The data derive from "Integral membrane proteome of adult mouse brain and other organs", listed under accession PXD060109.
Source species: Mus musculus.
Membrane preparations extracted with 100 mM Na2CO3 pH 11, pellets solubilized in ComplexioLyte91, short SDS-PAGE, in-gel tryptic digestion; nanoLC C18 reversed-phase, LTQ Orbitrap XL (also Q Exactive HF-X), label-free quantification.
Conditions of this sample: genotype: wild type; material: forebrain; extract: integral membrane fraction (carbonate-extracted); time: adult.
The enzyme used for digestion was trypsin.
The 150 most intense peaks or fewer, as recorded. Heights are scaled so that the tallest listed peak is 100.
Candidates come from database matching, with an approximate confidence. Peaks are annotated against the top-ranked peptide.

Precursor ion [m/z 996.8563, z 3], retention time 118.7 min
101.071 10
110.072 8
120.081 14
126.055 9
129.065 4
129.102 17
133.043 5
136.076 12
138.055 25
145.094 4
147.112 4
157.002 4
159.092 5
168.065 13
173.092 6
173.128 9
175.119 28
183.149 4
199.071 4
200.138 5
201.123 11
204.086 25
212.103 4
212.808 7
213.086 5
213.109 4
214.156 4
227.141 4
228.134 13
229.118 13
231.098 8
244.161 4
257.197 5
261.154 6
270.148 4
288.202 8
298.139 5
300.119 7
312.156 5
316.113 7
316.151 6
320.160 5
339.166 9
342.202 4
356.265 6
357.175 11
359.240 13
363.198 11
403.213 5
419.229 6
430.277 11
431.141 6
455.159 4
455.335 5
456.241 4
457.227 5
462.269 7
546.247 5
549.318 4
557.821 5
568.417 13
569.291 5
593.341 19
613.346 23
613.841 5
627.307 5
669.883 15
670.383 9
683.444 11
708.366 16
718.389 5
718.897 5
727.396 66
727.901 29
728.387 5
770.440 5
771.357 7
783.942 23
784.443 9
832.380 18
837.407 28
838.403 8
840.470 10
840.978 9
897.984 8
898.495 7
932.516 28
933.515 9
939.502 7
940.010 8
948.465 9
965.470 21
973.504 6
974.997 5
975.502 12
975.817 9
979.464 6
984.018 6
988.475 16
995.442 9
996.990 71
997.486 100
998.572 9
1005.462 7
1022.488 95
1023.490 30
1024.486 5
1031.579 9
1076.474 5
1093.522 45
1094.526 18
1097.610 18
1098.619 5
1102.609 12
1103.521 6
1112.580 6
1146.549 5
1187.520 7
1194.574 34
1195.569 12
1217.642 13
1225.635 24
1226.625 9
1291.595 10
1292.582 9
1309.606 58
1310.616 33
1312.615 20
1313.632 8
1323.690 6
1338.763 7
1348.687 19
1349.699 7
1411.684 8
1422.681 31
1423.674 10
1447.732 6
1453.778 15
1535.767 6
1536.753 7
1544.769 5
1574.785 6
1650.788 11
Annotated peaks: y1 (175.119), y2 (288.202), y3 (359.240), y4 (430.277), y5 (593.341), y6 (708.366), y7 (837.407), y8 (965.470), y9 (1022.488), y10 (1093.522), y11 (1194.574), y12 (1309.606), y13 (1422.681), y14 (1535.767), y15 (1650.788), b2 (257.197), b2++ (129.102), b3 (356.265), b4 (455.335), b5 (568.417), b6 (683.444), b10 (1097.610), b10++ (549.318), b11++ (613.346), b12 (1338.763), b12++ (669.883), b13 (1453.778), b13++ (727.396), b14++ (783.942), b15++ (840.470), b16++ (897.984), y9-NH3 (1005.462), y12-H2O (1291.595), y12-NH3 (1292.582), b13-H2O++ (718.389), b17-H2O++ (939.502), int AG (129.065), int TA (173.092), int VQ-CO (200.138), int LD-CO (201.123), int VQ (228.134), int LD (229.118), int GEE (316.113), int EVQ-H2O (339.166), int IDI (342.202), int EVQ (357.175), int YAAI (419.229), int DGEE (431.141), int VQID (456.241), int DILD (457.227), Q immonium (101.071), Y immonium (136.076), b12++ isotope (670.383), b13-H2O++ isotope (718.897), b13++ isotope (727.901), b14++ isotope (784.443), y7 isotope (838.403), b15++ isotope (840.978), b17-H2O++ isotope (940.010), y9 isotope (1023.490), y9 2nd isotope (1024.486), y10 isotope (1094.526), b10 isotope (1098.619), y11 isotope (1195.569), y12 isotope (1310.616), y13 isotope (1423.674)
Candidate: KKVVLDGEEVQIDILDTAGQEDYAAIR 0.99
PTMs: none
Molecular formula: C130H214N34O46
Calculated monoisotopic mass: 2987.5451 Da
Precursor error: +0.6 ppm
Residues the ladder does not order: G7-V10